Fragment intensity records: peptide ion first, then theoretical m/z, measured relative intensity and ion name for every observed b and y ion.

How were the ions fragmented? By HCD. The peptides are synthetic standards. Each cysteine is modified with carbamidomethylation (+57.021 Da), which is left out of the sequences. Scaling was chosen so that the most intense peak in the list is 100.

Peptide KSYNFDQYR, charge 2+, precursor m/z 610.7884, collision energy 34
(1092.4745; 100) = y_8
(466.2408; 64) = y_3
(1005.4424; 55) = y_7
(842.3792; 43) = y_6
(728.3362; 35) = y_5
(581.2678; 27) = y_4
(175.1190; 26) = y_1
(216.1343; 15) = b_2
(338.1823; 11) = y_2
(379.1976; 8) = b_3
(755.3359; 6) = b_6
(640.3090; 2) = b_5
(883.3945; 2) = b_7
(493.2405; 1) = b_4
(503.2249; 1) = y_7²⁺
(1046.4578; 1) = b_8

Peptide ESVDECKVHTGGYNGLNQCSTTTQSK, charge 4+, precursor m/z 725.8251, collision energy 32
(752.3785; 100) = y_7
(912.4091; 60) = y_8
(665.3464; 43) = y_6
(564.2988; 38) = y_5
(463.2511; 32) = y_4
(234.1448; 28) = y_2
(217.0819; 14) = b_2
(731.8170; 14) = b_13²⁺
(362.2034; 13) = y_3
(147.1128; 13) = y_1
(1040.4677; 12) = y_9
(817.3492; 10) = b_15²⁺
(456.7082; 10) = y_8²⁺
(431.1772; 9) = b_4
(1084.4728; 9) = b_9
(542.7401; 8) = b_9²⁺
(1154.5106; 7) = y_10
(862.3834; 7) = y_23³⁺
(650.2853; 6) = b_12²⁺
(577.7590; 5) = y_10²⁺
(634.3010; 5) = y_11²⁺
(621.7746; 5) = b_11²⁺

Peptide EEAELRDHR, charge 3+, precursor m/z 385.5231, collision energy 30
(312.1779; 100) = y_2
(448.7385; 41) = y_7²⁺
(175.1190; 32) = y_1
(348.6986; 32) = y_5²⁺
(413.2199; 18) = y_6²⁺
(513.2598; 8) = y_8²⁺
(292.1566; 6) = y_4²⁺
(427.2048; 3) = y_3

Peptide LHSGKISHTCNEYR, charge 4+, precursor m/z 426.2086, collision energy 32
(338.1823; 100) = y_2
(530.2477; 75) = y_13³⁺
(251.1503; 71) = b_2
(581.2678; 49) = y_4
(467.2249; 28) = y_3
(533.7222; 27) = y_8²⁺
(175.1190; 23) = y_1
(842.3461; 23) = y_6
(741.2985; 23) = y_5
(484.5614; 22) = y_12³⁺
(590.2642; 19) = y_9²⁺
(523.2987; 16) = b_5
(726.3384; 15) = y_12²⁺
(490.2061; 14) = y_7²⁺
(430.7405; 12) = b_8²⁺
(682.8224; 10) = y_11²⁺
(561.2797; 9) = b_10²⁺
(618.3011; 8) = b_11²⁺
(395.2037; 6) = b_4
(262.1530; 6) = b_5²⁺
(481.2643; 6) = b_9²⁺
(287.4961; 6) = b_8³⁺
(371.1529; 5) = y_5²⁺
(1066.4370; 3) = y_8
(979.4050; 3) = y_7
(318.6950; 3) = b_6²⁺
(374.5222; 3) = b_10³⁺
(654.3117; 3) = y_10²⁺
(455.5507; 3) = y_11³⁺

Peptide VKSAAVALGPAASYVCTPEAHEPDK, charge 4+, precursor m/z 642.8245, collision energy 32
(627.3824; 100) = b_7
(922.4265; 95) = y_8
(359.1925; 63) = y_3
(1183.5048; 45) = y_10
(591.2700; 43) = y_16³⁺
(461.7169; 36) = y_8²⁺
(797.4880; 35) = b_9
(556.3453; 34) = b_6
(886.4014; 34) = y_16²⁺
(1023.4742; 31) = y_9
(766.8380; 30) = y_13²⁺
(592.2560; 29) = y_10²⁺
(802.3565; 28) = y_14²⁺
(641.7902; 27) = y_11²⁺
(457.2769; 24) = b_5
(625.2940; 22) = y_5
(1282.5732; 22) = y_11
(914.9122; 21) = y_17²⁺
(696.3311; 19) = y_6
(740.4665; 19) = b_8
(723.3219; 18) = y_12²⁺
(837.8751; 18) = y_15²⁺
(147.1128; 18) = y_1
(488.2351; 14) = y_4
(512.2407; 11) = y_9²⁺
(314.1949; 11) = b_7²⁺
(228.1707; 9) = b_2
(1532.6686; 6) = y_13
(262.1397; 6) = y_2
(610.2772; 5) = y_17³⁺
(1445.6366; 4) = y_12
(370.7369; 4) = b_8²⁺
(483.2926; 4) = b_11²⁺
(971.4542; 4) = y_18²⁺
(278.6763; 3) = b_6²⁺
(313.1506; 3) = y_5²⁺
(315.2027; 3) = b_3
(399.2476; 3) = b_9²⁺

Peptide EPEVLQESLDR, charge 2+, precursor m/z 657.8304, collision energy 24
(860.4472; 100) = y_7
(747.3632; 96) = y_6
(619.3046; 53) = y_5
(490.2620; 31) = y_4
(959.5156; 13) = y_8
(593.3091; 12) = y_10²⁺
(290.1459; 11) = y_2
(403.2299; 8) = y_3
(1088.5582; 8) = y_9
(825.3989; 7) = b_7
(175.1190; 7) = y_1
(430.7273; 6) = y_7²⁺
(480.2614; 6) = y_8²⁺
(455.2137; 5) = b_4
(568.2977; 4) = b_5
(544.7828; 4) = y_9²⁺
(356.1452; 3) = b_3
(227.1026; 2) = b_2
(374.1852; 2) = y_6²⁺
(696.3563; 1) = b_6
(912.4309; 1) = b_8
(1140.5419; 1) = b_10

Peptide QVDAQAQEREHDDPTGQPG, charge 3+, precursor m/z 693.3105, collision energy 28
(173.0921; 100) = y_2
(953.4197; 19) = b_17²⁺
(889.3904; 14) = b_16²⁺
(761.8295; 6) = b_13²⁺
(925.8986; 3) = y_17²⁺
(228.1343; 3) = b_2
(1522.6517; 2) = b_13
(860.8797; 2) = b_15²⁺
(556.2725; 1) = y_6
(414.1983; 1) = b_4
(343.1612; 1) = b_3
(646.8026; 1) = b_11²⁺
(704.3160; 1) = b_12²⁺
(923.3854; 1) = y_9
(810.3558; 1) = b_14²⁺
(1407.6248; 1) = b_12
(768.8373; 1) = y_14²⁺
(868.3851; 1) = y_16²⁺
(1155.5389; 1) = b_10
(1292.5978; 1) = b_11
(975.4329; 1) = y_18²⁺
(542.2569; 1) = b_5
(733.3187; 1) = y_13²⁺
(301.1506; 1) = y_3
(741.3526; 1) = b_7
(1026.4963; 1) = b_9
(870.3952; 1) = b_8
(613.2940; 1) = b_6
(578.2731; 1) = b_10²⁺
(832.8666; 1) = y_15²⁺
(671.2995; 1) = y_7

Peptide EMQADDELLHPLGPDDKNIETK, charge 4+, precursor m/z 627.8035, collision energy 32
(663.8486; 100) = y_12²⁺
(732.3781; 41) = y_13²⁺
(248.1605; 36) = y_2
(683.6760; 34) = y_18³⁺
(424.2296; 33) = y_7²⁺
(707.3550; 26) = y_19³⁺
(1326.6899; 22) = y_12
(558.7802; 19) = y_10²⁺
(788.9201; 18) = y_14²⁺
(645.3337; 18) = y_17³⁺
(845.4622; 18) = y_15²⁺
(147.1128; 18) = y_1
(967.4969; 15) = y_17²⁺
(604.3301; 15) = y_5
(1025.0104; 14) = y_18²⁺
(1116.5531; 12) = y_10
(1229.6372; 7) = y_11
(261.0904; 7) = b_2
(909.9835; 6) = y_16²⁺
(615.3223; 6) = y_11²⁺
(530.2695; 6) = y_9²⁺
(490.2871; 5) = y_4
(366.7162; 5) = y_6²⁺
(526.2825; 5) = y_14³⁺

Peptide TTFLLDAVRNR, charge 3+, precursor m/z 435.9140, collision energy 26
(552.3196; 100) = y_9²⁺
(478.7854; 26) = y_8²⁺
(602.8435; 15) = y_10²⁺
(422.2434; 14) = y_7²⁺
(203.1026; 9) = b_2
(308.1879; 7) = y_5²⁺
(365.7014; 2) = y_6²⁺
(350.1711; 1) = b_3
(615.3685; 1) = y_5
(730.3954; 1) = y_6
(843.4796; 1) = y_7
(463.2551; 1) = b_4
(289.1619; 1) = y_2
(445.2630; 1) = y_3

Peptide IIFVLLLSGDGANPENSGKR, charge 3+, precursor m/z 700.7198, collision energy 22
(937.4919; 100) = y_18²⁺
(701.3395; 81) = y_14²⁺
(644.7974; 59) = y_13²⁺
(757.8815; 52) = y_15²⁺
(814.4235; 49) = y_16²⁺
(601.2814; 46) = y_12²⁺
(227.1754; 44) = b_2
(473.3122; 24) = b_4
(863.9578; 22) = y_17²⁺
(586.3963; 21) = b_5
(374.2438; 20) = b_3
(699.4803; 19) = b_6
(812.5645; 8) = b_7
(360.2354; 5) = y_3
(572.7707; 5) = y_11²⁺
(994.0340; 4) = y_19²⁺
(515.2573; 4) = y_10²⁺
(899.5964; 4) = b_8
(787.4057; 3) = y_7
(394.2065; 3) = y_7²⁺
(451.2279; 2) = y_8²⁺
(1029.5072; 1) = y_10
(901.4486; 1) = y_8
(561.3104; 1) = y_5
(1288.5876; 1) = y_13
(486.7465; 1) = y_9²⁺
(281.1588; 1) = y_5²⁺
(447.2674; 1) = y_4
(1201.5557; 1) = y_12
(690.3529; 1) = y_6